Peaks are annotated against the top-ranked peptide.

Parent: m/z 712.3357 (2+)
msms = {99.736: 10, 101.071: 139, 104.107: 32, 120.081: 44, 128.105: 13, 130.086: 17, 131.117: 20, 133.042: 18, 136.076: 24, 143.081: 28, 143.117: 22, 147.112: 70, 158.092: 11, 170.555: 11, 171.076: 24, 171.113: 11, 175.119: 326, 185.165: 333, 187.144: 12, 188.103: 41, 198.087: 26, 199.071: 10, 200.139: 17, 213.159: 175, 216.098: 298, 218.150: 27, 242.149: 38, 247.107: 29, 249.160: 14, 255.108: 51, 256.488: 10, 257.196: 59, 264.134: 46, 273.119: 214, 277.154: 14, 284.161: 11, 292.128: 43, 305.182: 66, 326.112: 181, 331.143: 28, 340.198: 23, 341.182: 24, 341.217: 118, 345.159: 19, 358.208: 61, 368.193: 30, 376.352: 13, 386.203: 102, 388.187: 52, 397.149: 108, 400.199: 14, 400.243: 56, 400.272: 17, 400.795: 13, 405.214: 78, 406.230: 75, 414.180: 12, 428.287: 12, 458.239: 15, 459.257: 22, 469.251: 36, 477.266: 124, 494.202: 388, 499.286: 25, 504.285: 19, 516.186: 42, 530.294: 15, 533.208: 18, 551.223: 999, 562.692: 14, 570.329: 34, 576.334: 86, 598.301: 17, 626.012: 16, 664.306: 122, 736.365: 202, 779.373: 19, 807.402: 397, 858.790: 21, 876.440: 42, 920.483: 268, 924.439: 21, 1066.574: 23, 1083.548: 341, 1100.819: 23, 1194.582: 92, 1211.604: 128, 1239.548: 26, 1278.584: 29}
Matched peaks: y5 = 551.223; y4 = 494.202; y1 = 175.119; b2 = 216.098; b3 = 273.119; y2 = 326.112; y6 = 664.306; y3 = 397.149; b4 = 386.203; a4 = 358.208; b3-H2O = 255.108; a2 = 188.103; b4-H2O = 368.193; b2-H2O = 198.087; b5 = 499.286; int(GI-CO) = 143.117; Imm-C(cam) = 133.042; int(GI) = 171.113; y1-NH3 = 158.092; b2-NH3 = 199.071
Candidate peptides:
- NTGIIC[+57.0215]TIGPAC[+47.9847]R, 90%
Formula: C56H98N18O21S2; Monoisotopic mass: 1422.6595 Da; Error: -1.9 ppm; Share of listed intensity explained: 43%; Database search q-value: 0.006; Source protein: Pyruvate kinase (A0A3Q0KH21); Protein positions: 59-71; Taxon: Schistosoma mansoni; Residues whose order the peaks leave open: N1-T2, C6-T7

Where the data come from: In terms of species, the sample is from Schistosoma mansoni. Experimental condition: material: esophageal fragment of adult worm; time: adult, 45 days after mouse infection. The peptides come from proteins digested with trypsin. Run on Q Exactive HF.